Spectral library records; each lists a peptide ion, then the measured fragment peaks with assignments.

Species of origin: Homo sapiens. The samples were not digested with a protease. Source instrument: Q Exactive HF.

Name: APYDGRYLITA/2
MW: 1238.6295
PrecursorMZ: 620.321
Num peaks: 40
86.097 88 imm(L/I)
110.072 13
120.081 13
129.102 23
130.065 7
130.745 10
130.756 10
130.767 37
136.076 44 imm(Y)
141.102 55 a2
169.097 43 b2
173.092 13 y2-H2O
191.103 100 y2
210.662 7
215.139 13 internal IT
229.155 6
230.817 6
233.129 17
373.064 6
382.918 6
509.777 7
523.066 9
603.359 12
660.317 8 b6
793.455 39 y7
794.372 8
865.423 32
881.450 10
908.486 62 y8
936.456 75 b8
941.132 9
978.495 19
1021.545 26 a9
1049.541 67 b9
1053.786 9
1070.786 9
1071.548 90 y9
1101.987 9
1133.593 10
1177.861 10
Match confidence: confident, 99%

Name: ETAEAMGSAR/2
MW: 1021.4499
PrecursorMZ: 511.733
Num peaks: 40
74.061 5 imm(T)
83.694 7
83.700 16
83.707 8
84.045 8 imm(E-H2O)
84.081 15
102.055 30 a1
104.053 7 imm(M)
110.072 6
129.102 16
130.771 7
130.782 27
130.795 12
140.071 10
173.092 11 internal TA
175.119 14 y1
185.092 14
195.076 11
201.087 43 internal AE
203.103 16 a2
209.829 6
213.087 23 b2-H2O
231.098 11 b2
238.119 16
266.113 9
272.124 11 internal AEA
284.124 13 b3-H2O
333.188 9 y3
385.171 6
390.209 70 y4
413.168 21 b4-H2O
484.202 9 b5-H2O
521.250 92 y5
523.126 8
592.240 6
592.288 100 y6
703.319 10 y7-H2O
721.331 41 y7
782.559 5
792.366 44 y8
Match confidence: confident, 99%

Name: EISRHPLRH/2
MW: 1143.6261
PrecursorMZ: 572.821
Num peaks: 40
83.695 9
84.045 3 imm(E-H2O)
84.081 61
86.097 4 imm(L/I)
102.056 3 a1
110.072 19 imm(H)
115.087 5
129.103 87
130.763 5
130.774 8
141.102 4
145.097 3
169.097 3
175.119 12
186.124 3
200.140 4
201.135 3
209.235 3
215.139 6 a2
223.167 4
226.155 12
311.146 15
368.228 3
385.257 3
451.230 3
486.268 7 b4
504.793 4
522.314 14 y4
545.303 7
555.306 3
623.327 3 b5
659.374 10 y5
748.426 3
805.470 3 a7
833.462 5 b7
972.542 6 b8-NH3
989.564 13 b8
1007.575 70
1127.613 8
1144.634 100 precursor
Match confidence: confident, 99%